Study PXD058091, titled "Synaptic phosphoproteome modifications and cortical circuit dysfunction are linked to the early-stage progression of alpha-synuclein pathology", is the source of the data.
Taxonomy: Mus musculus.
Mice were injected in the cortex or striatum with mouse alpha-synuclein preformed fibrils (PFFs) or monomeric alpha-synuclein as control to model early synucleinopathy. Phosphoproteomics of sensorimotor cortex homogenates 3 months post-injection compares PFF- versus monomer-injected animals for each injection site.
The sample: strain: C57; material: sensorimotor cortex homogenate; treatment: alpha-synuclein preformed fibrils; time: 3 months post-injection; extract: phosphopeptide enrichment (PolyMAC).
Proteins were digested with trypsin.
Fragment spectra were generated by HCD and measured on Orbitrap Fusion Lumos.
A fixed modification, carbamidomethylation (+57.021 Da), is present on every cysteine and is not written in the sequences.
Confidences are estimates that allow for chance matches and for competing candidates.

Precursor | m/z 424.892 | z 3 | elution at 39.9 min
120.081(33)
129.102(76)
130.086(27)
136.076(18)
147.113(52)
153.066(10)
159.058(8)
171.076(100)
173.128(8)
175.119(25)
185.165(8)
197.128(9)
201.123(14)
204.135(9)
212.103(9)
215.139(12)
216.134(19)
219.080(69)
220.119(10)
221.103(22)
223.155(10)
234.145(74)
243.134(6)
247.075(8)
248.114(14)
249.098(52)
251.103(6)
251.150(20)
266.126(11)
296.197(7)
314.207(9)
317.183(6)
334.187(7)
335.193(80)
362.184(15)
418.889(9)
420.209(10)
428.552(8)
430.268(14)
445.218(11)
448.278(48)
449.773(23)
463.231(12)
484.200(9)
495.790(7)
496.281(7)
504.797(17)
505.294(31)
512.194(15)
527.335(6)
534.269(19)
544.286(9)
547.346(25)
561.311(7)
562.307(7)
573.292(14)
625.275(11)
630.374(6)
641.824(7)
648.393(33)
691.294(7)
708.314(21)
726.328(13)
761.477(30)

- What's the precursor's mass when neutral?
  Multiplying (m/z − 1.00728) by 3 gives a neutral mass of 1271.654 Da.

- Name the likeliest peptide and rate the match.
  DMQHLTVLTSK
Chance of being right: 0.99
Could also be: -

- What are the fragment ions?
  y1 at 147.113, y2 at 234.145, y3 at 335.193, y4 at 448.278, y5 at 547.346, y6 at 648.393, y7 at 761.477, y8 2+ at 449.773, b2 at 247.075, b4 at 512.194, b5 at 625.275, b6 at 726.328, y1-H2O at 129.102, y1-NH3 at 130.086, y2-H2O at 216.134, y3-H2O at 317.183, y4-H2O at 430.268, y9-H2O 2+ at 504.797, y9-NH3 2+ at 505.294, b6-H2O at 708.314, a2 at 219.080, a4 at 484.200, prec-H2O 3+ at 418.889, internal TV-CO at 173.128, internal LT-H2O at 197.128, internal TV at 201.123, internal LT at 215.139, internal HL-CO at 223.155, internal HL at 251.150, internal QH at 266.126, internal LTV-H2O at 296.197, internal LTV at 314.207

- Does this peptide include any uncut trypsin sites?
  No site was missed.

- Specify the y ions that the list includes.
  y1, y2, y3, y4, y5, y6, y7 and y8.

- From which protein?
  Neuroendocrine convertase 2 (Pcsk2, P21661), residues 407 to 417.

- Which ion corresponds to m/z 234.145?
  It is y2 at m/z 234.145: the last 2 residues (SK), charge 1+.